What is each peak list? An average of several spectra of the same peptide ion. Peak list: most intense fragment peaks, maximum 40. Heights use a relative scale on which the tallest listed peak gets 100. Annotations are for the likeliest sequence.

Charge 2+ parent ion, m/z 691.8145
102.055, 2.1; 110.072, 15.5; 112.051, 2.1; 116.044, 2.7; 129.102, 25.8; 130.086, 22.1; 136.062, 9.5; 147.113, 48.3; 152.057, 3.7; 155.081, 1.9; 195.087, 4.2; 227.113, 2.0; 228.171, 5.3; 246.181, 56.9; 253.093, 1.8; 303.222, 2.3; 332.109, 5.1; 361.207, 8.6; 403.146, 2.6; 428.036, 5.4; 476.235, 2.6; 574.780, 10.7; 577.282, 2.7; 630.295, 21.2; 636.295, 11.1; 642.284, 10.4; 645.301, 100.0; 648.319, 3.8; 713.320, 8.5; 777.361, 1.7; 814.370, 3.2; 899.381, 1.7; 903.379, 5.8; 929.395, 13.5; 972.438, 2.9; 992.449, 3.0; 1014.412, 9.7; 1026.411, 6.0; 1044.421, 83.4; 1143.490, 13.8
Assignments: 102.055 immonium E | 129.102 y1-H2O+ | 130.086 y1-NH3+ | 147.113 y1+ | 228.171 y2-H2O+ | 246.181 y2+ | 332.109 int. TDD | 361.207 y3+ | 403.146 int. ATDD | 476.235 y4+ | 574.780 y10++ | 577.282 y5+ | 648.319 y6+ | 777.361 y7+ | 992.449 y9+
Interpretation: M(ox)SRNTEATDDVK (0.99)
PTMs: oxidation on M1; Theoretical neutral mass: 1381.6144 Da; Explained intensity: 37%; Protein match: Iron-sulfur cluster assembly protein SufB (sufB, P77522); Protein positions: 1-12; Species: Escherichia coli; Order not fixed by the main ion series: M1-S2, N4-T5

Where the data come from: Taxon: Escherichia coli. These are HCD spectra.